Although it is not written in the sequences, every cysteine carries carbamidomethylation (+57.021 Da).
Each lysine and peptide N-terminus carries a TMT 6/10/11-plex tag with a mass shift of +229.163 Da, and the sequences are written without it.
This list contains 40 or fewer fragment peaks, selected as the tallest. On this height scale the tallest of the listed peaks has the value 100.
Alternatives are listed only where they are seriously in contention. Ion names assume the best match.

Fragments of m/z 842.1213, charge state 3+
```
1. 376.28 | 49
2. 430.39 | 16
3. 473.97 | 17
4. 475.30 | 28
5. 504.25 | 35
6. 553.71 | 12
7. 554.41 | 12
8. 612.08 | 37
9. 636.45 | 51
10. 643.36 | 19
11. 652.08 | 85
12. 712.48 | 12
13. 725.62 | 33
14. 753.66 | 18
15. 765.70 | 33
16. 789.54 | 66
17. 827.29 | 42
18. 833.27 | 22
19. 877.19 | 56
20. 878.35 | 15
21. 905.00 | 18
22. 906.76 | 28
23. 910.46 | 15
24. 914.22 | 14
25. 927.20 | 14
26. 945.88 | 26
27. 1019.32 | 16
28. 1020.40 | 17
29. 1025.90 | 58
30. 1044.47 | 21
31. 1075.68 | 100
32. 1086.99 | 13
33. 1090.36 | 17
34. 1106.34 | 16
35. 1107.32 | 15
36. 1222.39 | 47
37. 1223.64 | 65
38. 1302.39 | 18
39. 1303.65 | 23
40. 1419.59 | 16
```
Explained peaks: y1+ at 376.28, b7++ at 473.97, y2+ at 475.30, y7++ at 553.71, b9++ at 612.08, y9++ at 652.08, y10++ at 725.62, b12++ at 753.66, y11++ at 789.54, y5+ at 833.27, y6+ at 1019.32, b16++ at 1025.90, y7+ at 1106.34, b9+ at 1222.39
What it could be:
  IFTLGNAEFPVSWDNEVK (confidence 99%)
Molecular formula: C112[13C]8H180N24[15N]2O33
Calculated monoisotopic mass: 2523.3415 Da
Matched intensity: 42%
From protein: Actin-histidine N-methyltransferase (Setd3, Q91WC0)
Protein positions: 408-425
Species: Mus musculus
Neutral mass: 2523.342 Da

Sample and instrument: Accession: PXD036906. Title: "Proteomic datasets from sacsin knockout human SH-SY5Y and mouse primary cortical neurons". The sample derives from Mus musculus. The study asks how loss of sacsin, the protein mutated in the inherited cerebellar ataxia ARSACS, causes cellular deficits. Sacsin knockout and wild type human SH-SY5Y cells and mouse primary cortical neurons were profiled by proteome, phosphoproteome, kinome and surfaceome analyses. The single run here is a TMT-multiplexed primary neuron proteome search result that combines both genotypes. Proteins were cut into peptides with trypsin. Fragmented by CID. Expect fragment mass errors of up to 0.5 m/z.